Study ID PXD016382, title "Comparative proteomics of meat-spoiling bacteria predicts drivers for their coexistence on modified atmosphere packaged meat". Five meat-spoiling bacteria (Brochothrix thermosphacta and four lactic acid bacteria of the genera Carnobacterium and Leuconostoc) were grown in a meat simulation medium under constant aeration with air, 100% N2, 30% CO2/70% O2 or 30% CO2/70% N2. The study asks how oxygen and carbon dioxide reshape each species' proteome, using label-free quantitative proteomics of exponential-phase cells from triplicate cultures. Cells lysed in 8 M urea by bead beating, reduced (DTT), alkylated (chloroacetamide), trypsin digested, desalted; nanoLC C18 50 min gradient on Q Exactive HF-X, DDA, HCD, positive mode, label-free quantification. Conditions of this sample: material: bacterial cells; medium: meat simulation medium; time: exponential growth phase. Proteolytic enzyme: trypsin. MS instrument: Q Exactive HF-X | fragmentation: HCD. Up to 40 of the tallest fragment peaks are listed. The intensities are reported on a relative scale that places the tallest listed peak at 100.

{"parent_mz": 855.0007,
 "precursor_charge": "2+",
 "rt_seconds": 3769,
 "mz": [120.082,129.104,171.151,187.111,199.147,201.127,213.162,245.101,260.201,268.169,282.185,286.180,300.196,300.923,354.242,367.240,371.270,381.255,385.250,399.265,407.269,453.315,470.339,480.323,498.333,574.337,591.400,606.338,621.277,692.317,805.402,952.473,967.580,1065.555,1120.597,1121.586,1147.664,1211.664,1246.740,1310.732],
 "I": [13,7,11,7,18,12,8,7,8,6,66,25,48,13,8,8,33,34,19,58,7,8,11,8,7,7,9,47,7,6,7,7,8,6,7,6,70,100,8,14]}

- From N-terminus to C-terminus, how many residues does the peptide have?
  A total of 15 residues.

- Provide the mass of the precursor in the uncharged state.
  1707.987 Da, where the mass equals 2 times (m/z − 1.00728).

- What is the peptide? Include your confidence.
  LSVVVPM(ox)YNVALFLK
Est. probability: 0.99

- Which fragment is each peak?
  y2 = 260.20; y3 = 407.27; y5 = 591.40; y8 = 967.58; y10 = 1211.66; y10^2 = 606.34; y11 = 1310.73; b2 = 201.13; b3 = 300.20; b4 = 399.27; b5 = 498.33; y1-18 = 129.10; y10-64 = 1147.66; y10-64^2 = 574.34; y11-64 = 1246.74; b3-18 = 282.19; b4-18 = 381.26; b5-18 = 480.32; a4 = 371.27; a5 = 470.34; VV-28 internal = 171.15; SV internal = 187.11; VV internal = 199.15; PM(ox) internal = 245.10; SVV-18 internal = 268.17; SVV internal = 286.18; SVVV internal = 385.25; PM(ox)YNV internal = 621.28; PM(ox)YNVA internal = 692.32; imm F = 120.08